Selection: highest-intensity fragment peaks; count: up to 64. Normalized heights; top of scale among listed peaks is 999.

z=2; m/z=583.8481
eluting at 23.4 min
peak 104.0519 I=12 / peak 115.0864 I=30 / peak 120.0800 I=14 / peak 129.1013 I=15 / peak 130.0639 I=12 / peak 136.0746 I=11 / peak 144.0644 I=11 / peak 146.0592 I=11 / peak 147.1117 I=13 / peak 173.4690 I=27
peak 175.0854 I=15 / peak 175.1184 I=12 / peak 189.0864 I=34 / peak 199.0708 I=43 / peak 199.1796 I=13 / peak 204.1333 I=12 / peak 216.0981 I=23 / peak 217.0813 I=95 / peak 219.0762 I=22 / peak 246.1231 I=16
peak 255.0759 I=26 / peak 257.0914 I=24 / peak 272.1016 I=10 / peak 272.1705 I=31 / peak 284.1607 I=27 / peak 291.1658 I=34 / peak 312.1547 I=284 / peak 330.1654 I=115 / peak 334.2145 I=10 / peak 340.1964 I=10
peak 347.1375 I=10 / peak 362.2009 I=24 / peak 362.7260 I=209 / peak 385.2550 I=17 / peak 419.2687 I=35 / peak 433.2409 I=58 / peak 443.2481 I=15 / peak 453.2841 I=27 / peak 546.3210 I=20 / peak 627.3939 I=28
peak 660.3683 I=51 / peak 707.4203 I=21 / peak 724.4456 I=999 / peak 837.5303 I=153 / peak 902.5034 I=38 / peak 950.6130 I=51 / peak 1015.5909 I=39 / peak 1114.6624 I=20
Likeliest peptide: DTLLPK(+114.04)LPR
Probability: 0.99
Chemical formula: C52H91N15O15
Protein: 4-hydroxyphenylpyruvate dioxygenase (Hpd, P49429)
Organism: Mus musculus
Measured neutral mass: 1165.682 Da
Residues whose order the peaks leave open: D1-T2
Ion assignments: [(175.1184, "y1"), (272.1705, "y2"), (385.2550, "y3"), (627.3939, "y4"), (724.4456, "y5"), (362.7260, "y5++"), (837.5303, "y6"), (419.2687, "y6++"), (950.6130, "y7"), (217.0813, "b2"), (330.1654, "b3"), (443.2481, "b4"), (707.4203, "y5-NH3"), (199.0708, "b2-H2O"), (312.1547, "b3-H2O"), (189.0864, "a2"), (340.1964, "int PK(+114.04)"), (453.2841, "int LPK(+114.04)")]

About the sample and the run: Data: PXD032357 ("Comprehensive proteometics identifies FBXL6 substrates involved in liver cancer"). Taxon: Mus musculus. Recorded for this sample: material: liver tissue; health: tumour-adjacent tissue. Protease used: trypsin. Data were collected with HCD fragmentation on Orbitrap Fusion.